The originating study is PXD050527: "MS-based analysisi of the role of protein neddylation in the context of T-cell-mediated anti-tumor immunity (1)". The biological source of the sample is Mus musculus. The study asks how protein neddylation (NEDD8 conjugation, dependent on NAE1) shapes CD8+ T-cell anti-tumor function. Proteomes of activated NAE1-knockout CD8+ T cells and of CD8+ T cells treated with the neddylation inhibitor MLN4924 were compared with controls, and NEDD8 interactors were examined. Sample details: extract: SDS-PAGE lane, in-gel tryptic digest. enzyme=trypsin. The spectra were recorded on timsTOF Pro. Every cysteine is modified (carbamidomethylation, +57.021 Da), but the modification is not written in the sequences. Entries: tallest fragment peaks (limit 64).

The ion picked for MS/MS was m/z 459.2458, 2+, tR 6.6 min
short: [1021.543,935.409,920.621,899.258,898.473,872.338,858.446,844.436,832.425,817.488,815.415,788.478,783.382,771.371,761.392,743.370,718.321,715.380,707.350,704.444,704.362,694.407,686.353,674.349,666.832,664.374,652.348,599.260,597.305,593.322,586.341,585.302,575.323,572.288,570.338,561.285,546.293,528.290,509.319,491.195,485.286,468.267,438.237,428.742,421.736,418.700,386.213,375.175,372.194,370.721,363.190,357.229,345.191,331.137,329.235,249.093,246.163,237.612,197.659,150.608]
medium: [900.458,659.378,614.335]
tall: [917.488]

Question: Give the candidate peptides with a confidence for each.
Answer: RSLQEER
ID confidence: 98%

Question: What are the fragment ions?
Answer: a3 at 329.24, b3 at 357.23, b6-H2O 2+ at 363.19, b6 2+ at 372.19, b4-NH3 at 468.27, b4 at 485.29, a5 at 586.34, b5-NH3 at 597.31, b5 at 614.34, y5 at 674.35, a6 at 715.38, b6 at 743.37, y6 at 761.39, parent at 917.49

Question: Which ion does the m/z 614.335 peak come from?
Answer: The peak at m/z 614.335 is the ion b5, which here means the first 5 residues (RSLQE), charge 1+.

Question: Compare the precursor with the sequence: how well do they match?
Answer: The mass error is +4.8 ppm, as the calculated m/z is 459.2436.

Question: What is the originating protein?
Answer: Arginine--tRNA ligase, cytoplasmic (Rars1, Q9D0I9), residues 60 to 66 (not unique: other genes encoding it, 1).